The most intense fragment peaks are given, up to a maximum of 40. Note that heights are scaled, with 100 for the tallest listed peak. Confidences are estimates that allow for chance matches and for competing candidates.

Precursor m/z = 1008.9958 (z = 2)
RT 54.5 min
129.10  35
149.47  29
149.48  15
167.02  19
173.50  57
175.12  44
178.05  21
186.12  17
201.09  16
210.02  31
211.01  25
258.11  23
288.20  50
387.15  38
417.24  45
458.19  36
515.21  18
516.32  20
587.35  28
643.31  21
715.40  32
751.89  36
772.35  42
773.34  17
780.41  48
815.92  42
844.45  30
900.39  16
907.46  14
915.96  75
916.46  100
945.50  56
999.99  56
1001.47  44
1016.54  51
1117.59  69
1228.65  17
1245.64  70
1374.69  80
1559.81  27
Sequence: ADAEAGKEQTATEQAVEIR [99%]
PTMs: none
Cleavages seen: 17 of 18
Protein match: Apolipoprotein B receptor (Apobr, Q8VBT6)
Location: 525-543
Organism: Mus musculus
Fragment ions: 916.46 (y17++ isotope), 1374.69 (y12+), 915.96 (y17++), 1245.64 (y11+), 1117.59 (y10+), 999.99 (precursor-H2O++), 945.50 (y8+), 1016.54 (y9+), 288.20 (y2+), 780.41 (y14++), 417.24 (y3+), 175.12 (y1+), 815.92 (y15++), 772.35 (b8+), 387.15 (b4+), 751.89 (y13++), 458.19 (b5+), 715.40 (y6+), 844.45 (y7+), 587.35 (y5+), 1559.81 (y14+), 258.11 (b3+), 643.31 (b7+), 516.32 (y4+), 515.21 (b6+), 186.12 (GK internal), 201.09 (AE internal), 907.46 (y17-NH3++)

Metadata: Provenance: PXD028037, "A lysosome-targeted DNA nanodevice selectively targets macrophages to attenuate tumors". The analysed material came from Mus musculus. Proteolytic enzyme: trypsin. Data were collected with HCD fragmentation on Orbitrap Fusion Lumos.